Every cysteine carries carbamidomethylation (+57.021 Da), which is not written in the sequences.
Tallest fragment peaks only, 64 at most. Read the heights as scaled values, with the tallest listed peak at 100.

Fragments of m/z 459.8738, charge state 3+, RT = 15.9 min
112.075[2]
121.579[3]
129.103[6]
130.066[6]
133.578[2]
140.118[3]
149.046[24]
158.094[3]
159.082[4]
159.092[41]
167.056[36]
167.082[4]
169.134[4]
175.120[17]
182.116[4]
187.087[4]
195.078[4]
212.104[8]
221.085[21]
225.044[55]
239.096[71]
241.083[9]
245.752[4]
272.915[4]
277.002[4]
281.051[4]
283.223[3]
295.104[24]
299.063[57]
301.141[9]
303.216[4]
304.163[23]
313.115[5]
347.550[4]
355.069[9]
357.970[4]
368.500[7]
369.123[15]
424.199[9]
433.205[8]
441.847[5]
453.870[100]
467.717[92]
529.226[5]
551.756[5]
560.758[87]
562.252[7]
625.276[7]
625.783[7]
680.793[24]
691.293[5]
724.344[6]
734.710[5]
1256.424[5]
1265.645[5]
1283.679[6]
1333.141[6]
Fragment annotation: 175.120 (y1) | 304.163 (y2) | 433.205 (y3) | 562.252 (y4) | 691.293 (y5) | 424.199 (y6^2+) | 467.717 (y7^2+) | 560.758 (y8^2+) | 625.276 (y9^2+) | 158.094 (y1-NH3) | 551.756 (y8-H2O^2+) | 241.083 (b2-NH3) | 453.870 (precursor-H2O^3+) | 159.092 (immonium W) | 625.783 (y9^2+ iso1)
Peptide: QEWSREEEER
Confidence: almost certain, 99%
Lower-ranked matches: none found
Chemical formula: C56H84N18O23
Monoisotopic mass: 1376.5957 Da
Intensity explained: 46%
Protein: snRNA-activating protein complex subunit 4 (SNAPC4, Q5SXM2)
Protein positions: 295-304
Protein's organism: Homo sapiens
Precursor neutral mass: 1376.600 Da

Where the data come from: Biological source: Homo sapiens. Protease used: trypsin. The fragments were produced by HCD.